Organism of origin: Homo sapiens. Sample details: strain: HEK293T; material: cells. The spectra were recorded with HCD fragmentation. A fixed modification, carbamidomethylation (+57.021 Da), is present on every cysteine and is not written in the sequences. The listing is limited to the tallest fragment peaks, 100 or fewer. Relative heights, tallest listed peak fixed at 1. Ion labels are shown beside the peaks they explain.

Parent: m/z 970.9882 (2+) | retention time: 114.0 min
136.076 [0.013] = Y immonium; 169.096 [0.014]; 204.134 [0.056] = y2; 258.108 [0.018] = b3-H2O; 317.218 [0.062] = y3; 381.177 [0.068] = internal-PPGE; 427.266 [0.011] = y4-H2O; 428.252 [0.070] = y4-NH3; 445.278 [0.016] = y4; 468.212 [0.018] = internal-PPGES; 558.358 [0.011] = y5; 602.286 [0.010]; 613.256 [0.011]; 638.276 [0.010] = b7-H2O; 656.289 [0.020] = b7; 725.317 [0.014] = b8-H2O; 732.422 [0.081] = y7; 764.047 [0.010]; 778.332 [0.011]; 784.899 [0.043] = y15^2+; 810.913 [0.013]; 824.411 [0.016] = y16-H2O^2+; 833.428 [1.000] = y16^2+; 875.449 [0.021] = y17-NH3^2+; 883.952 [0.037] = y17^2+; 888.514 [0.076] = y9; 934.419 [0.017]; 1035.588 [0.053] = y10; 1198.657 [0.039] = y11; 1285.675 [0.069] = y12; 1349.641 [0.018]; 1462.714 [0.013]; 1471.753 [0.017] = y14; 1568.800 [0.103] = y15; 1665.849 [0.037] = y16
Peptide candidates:
1) SSTPPGESYFGVSSLQLKG (prob. 0.99)
Monoisotopic mass: 1939.9527 Da
Precursor error: +4.7 ppm
Intensity explained: 94%
Cleavages seen: 13 of 18
Species: Homo sapiens
Residues the ladder does not order: G6-E7, G11-V12, K18-G19